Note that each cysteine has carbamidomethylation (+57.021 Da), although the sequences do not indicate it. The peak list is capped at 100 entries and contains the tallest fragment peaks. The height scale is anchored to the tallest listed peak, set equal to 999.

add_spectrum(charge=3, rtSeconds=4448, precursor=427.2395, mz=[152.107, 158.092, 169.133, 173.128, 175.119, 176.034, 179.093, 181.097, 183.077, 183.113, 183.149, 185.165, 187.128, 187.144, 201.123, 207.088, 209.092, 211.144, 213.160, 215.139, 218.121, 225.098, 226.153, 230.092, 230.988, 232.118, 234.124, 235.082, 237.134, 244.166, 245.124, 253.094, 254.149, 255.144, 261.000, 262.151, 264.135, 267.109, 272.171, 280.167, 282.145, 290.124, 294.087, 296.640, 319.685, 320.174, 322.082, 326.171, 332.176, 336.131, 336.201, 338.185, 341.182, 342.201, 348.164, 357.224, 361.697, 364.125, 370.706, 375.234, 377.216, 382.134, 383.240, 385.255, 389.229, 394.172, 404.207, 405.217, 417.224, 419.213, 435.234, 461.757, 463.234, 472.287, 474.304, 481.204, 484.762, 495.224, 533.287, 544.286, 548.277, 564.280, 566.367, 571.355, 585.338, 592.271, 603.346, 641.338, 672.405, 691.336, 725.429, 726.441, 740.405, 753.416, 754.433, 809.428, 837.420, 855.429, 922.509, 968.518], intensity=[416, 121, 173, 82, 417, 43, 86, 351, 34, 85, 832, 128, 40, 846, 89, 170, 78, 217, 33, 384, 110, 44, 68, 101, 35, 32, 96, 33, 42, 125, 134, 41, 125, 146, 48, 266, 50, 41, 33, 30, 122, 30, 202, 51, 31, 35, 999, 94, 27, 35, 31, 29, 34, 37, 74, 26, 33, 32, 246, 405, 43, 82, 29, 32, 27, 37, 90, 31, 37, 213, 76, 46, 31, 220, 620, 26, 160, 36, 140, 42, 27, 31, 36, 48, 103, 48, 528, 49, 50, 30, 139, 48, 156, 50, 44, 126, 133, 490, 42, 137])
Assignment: LTPLS[Formyl]HEVISR
Probability: 90%
Modifications: formylation on S5; Theoretical neutral mass: 1278.6932 Da; Precursor mass error: +2.7 ppm; Matched intensity: 57%; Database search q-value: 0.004; Protein's organism: Mus musculus; Stretches of unproven order: L1-T2
Annotation: 158.092 -> y1-17; 173.128 -> int. IS-28; 175.119 -> y1; 183.113 -> int. IS-18; 183.149 -> int. PL-28; 185.165 -> int. VI-28; 187.144 -> a2; 201.123 -> int. IS; 211.144 -> int. PL; 213.160 -> int. VI; 215.139 -> b2; 225.098 -> int. S[Formyl]H-28; 235.082 -> int. S[Formyl]H-18; 245.124 -> y2-17; 253.094 -> int. S[Formyl]H; 262.151 -> y2; 267.109 -> int. HE; 326.171 -> int. PLS[Formyl]; 342.201 -> int. EVI; 357.224 -> y3-18; 361.697 -> y6-18^2; 364.125 -> int. S[Formyl]HE-18; 370.706 -> y6^2; 375.234 -> y3; 382.134 -> int. S[Formyl]HE; 419.213 -> y7-18^2; 474.304 -> y4; 481.204 -> int. S[Formyl]HEV; 484.762 -> y8^2; 533.287 -> y9^2; 585.338 -> y5-18; 592.271 -> int. PLS[Formyl]HE; 603.346 -> y5; 740.405 -> y6; 837.420 -> y7-18; 855.429 -> y7; 968.518 -> y8

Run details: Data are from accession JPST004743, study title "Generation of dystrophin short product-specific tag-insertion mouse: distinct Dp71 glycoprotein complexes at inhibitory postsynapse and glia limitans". Sample source (organism): Mus musculus. Anti-HA immunoprecipitation of Dp71 complexes from adult mouse brain tissue; LC-MS/MS on a Q Exactive. Digest: trypsin. Mass spectrometer: Q Exactive. Fragmentation method: HCD.